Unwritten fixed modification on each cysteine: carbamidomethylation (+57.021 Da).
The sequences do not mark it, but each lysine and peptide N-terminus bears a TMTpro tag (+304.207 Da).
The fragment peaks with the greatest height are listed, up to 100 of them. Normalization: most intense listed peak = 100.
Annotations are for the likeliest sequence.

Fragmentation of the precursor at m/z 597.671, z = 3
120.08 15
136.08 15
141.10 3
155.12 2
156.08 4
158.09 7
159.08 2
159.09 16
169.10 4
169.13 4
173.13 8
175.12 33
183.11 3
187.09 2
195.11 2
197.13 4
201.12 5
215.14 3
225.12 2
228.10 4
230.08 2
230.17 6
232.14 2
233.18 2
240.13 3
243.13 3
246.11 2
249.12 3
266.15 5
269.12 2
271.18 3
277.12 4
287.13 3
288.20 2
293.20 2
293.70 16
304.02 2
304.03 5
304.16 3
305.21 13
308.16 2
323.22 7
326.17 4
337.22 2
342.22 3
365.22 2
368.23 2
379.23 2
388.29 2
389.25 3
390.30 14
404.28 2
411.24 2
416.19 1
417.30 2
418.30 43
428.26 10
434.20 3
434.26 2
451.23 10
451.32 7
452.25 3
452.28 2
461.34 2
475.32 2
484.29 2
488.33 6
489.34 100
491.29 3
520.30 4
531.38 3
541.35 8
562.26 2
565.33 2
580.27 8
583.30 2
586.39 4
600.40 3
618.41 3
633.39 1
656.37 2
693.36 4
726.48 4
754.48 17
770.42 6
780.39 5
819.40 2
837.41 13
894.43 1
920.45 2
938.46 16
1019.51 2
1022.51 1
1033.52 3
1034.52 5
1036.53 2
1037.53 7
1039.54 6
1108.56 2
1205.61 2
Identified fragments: y1 = 175.12, y2 = 304.16, y3 = 451.23, y4 = 580.27, y5 = 693.36, y6 = 780.39, y7 = 837.41, y8 = 938.46, y9 = 1037.53, y10 = 1108.56, y11 = 1205.61, b1 = 418.30, b2 = 489.34, b3 = 586.39, b5 = 754.48, y1-NH3 = 158.09, y2-NH3 = 287.13, y3-NH3 = 434.20, y4-H2O = 562.26, y7-H2O = 819.40, y8-H2O = 920.45, y9-H2O = 1019.51, a1 = 390.30, a2 = 461.34, a5 = 726.48, int. AP-CO = 141.10, int. TG = 159.08, int. AP = 169.10, int. VT-CO = 173.13, int. VT-H2O = 183.11, int. PP = 195.11, int. VT = 201.12, int. LE-CO = 215.14, int. LE-H2O = 225.12, int. TGS-H2O = 228.10, int. LE = 243.13, int. TGS = 246.11, int. EF-CO = 249.12, int. APP = 266.15, int. EF = 277.12, int. PPAV = 365.22, immonium F = 120.08, tag ion = 305.21
Best candidate: IAPPAVTGSLEFER
Match probability: 0.99
Alternative assignments: nothing close
Chemical formula: C75[13C]7H132N18[15N]2O24 | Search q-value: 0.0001 | Organism: Rattus norvegicus | Measured neutral mass: 1789.991 Da | Order not fixed by the main ion series: none

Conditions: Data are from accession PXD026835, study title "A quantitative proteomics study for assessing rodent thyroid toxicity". Material from Rattus norvegicus was analysed. The sample: strain: Wistar (RjHan:WI), male; material: liver; fraction: 2. The digest was prepared with trypsin. The mass spectrometer used was Q Exactive HF, with HCD as the fragmentation method.